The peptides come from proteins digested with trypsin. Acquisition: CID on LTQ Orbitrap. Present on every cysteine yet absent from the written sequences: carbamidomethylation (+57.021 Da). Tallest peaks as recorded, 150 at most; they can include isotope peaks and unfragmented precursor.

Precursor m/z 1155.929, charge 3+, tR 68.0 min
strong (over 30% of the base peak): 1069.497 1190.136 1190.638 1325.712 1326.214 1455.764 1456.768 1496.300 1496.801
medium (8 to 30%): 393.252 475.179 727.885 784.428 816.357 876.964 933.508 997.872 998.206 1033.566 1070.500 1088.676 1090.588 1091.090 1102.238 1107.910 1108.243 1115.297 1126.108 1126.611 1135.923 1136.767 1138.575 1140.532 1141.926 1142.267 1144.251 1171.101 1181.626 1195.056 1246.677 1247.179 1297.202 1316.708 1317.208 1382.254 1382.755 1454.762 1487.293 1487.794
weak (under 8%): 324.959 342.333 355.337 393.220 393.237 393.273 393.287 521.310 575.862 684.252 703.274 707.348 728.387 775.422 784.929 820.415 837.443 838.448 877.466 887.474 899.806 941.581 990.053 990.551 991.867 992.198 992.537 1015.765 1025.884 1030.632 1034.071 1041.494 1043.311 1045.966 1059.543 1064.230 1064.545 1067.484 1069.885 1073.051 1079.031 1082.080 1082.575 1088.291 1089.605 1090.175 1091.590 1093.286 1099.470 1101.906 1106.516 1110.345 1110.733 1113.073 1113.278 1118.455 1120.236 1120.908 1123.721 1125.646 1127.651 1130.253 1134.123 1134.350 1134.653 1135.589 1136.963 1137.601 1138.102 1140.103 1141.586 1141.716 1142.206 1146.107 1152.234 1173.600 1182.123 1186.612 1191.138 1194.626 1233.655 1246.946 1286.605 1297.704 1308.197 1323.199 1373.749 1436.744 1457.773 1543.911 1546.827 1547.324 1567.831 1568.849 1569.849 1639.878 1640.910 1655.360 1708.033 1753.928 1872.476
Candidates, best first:
- (carb)-TNDTPMIGTLAGANSLLNALPEEVIQHTFNLK (strong)
Molecular formula: C151H245N41O50S
Calculated mass: 3464.7610 Da
Bonds covered: 18 of 31
Neutral mass: 3464.765 Da
Stretches of unproven order: N2-D3, P5-M6, A11-G12, N18-A19, P21-I25, Q26-T28, F29-K32
Assigned peaks:
521.310,y4
887.474,y7
1454.762,y12
727.885,y12++
784.428,y13++
876.964,y15++
933.508,y16++
990.053,y17++
1033.566,y18++
1090.588,y19++
1126.108,y20++
1190.136,y22++
1246.677,y23++
1297.202,y24++
1325.712,y25++
1382.254,y26++
1496.300,y28++
1546.827,y29++
1107.910,y31+++
475.179,b4
703.274,b6
816.357,b7
1286.605,b13
1436.744,y12-H2O
775.422,y13-H2O++
1082.080,y19-NH3++
1146.107,y21-NH3++
1181.626,y22-NH3++
1316.708,y25-H2O++
1373.749,y26-NH3++
1487.293,y28-H2O++
1069.497,b10-H2O
1140.532,b11-H2O
728.387,y12++ iso1
784.929,y13++ iso1
877.466,y15++ iso1
990.551,y17++ iso1
1034.071,y18++ iso1
1070.500,b10-H2O iso1
1082.575,y19-NH3++ iso1
1091.090,y19++ iso1
1091.590,y19++ iso2
1108.243,y31+++ iso1
1126.611,y20++ iso1
1182.123,y22-NH3++ iso1
1190.638,y22++ iso1
1191.138,y22++ iso2
1247.179,y23++ iso1
1297.704,y24++ iso1
1317.208,y25-H2O++ iso1
1326.214,y25++ iso1
1382.755,y26++ iso1
1455.764,y12 iso1
1456.768,y12 iso2
1457.773,y12 iso3
1487.794,y28-H2O++ iso1
1496.801,y28++ iso1
1547.324,y29++ iso1